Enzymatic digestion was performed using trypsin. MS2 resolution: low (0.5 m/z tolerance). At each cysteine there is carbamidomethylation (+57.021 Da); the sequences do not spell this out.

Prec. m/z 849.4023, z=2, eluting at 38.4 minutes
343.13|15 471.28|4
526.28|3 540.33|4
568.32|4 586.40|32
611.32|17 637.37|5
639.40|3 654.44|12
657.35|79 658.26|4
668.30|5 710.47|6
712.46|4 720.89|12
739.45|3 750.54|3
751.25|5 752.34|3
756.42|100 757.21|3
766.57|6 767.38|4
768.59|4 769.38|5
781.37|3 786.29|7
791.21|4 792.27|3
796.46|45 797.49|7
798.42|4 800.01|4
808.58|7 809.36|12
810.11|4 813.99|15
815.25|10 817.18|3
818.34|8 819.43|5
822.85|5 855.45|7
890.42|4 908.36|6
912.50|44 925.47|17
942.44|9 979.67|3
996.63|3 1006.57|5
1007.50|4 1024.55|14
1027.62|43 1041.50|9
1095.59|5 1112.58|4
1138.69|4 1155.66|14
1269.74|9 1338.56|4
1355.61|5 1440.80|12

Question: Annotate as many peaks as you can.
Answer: 343.13: y(3) +PAR, 471.28: y(4) +Q, 586.40: y(5) +S[Formyl], 657.35: y(6) +A, 756.42: y(7) +V, 855.45: y(8) +V, 912.50: y(9) +G, 1027.62: y(10) +D, 1155.66: y(11) +Q, 1269.74: y(12) +N, 1440.80: y(14) +GN, 720.89: y(14) 2+, 813.99: y(15) 2+ +W, 786.29: b(7), 942.44: b(9) +GV, 1041.50: b(10) +V, 1112.58: b(11) +A, 1355.61: b(13) +S[Formyl]Q, 568.32: y(5)-H2O, 639.40: y(6)-H2O, 739.45: y(7)-NH3, 1138.69: y(11)-NH3, 526.28: b(5)-NH3, 654.44: b(6)-NH3, 769.38: b(7)-NH3, 925.47: b(9)-NH3, 1024.55: b(10)-NH3, 1095.59: b(11)-NH3, 1338.56: b(13)-NH3, 658.26: y(6) M+1

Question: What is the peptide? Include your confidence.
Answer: AWGNNQDGVVAS[Formyl]QPAR (good, 90%)

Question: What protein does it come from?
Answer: Synaptosomal-associated protein 25 (Snap25, P60879, Mus musculus), residues 104 to 119; the same sequence is also encoded elsewhere (other genes: 1).

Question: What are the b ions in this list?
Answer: b7, b9, b10, b11 and b13.

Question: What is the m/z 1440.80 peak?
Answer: That peak, m/z 1440.80, is y(14): the last 14 residues (GNNQDGVVASQPAR), charge 1+.

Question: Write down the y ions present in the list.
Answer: y3, y4, y5, y6, y7, y8, y9, y10, y11, y12, y14 and y15.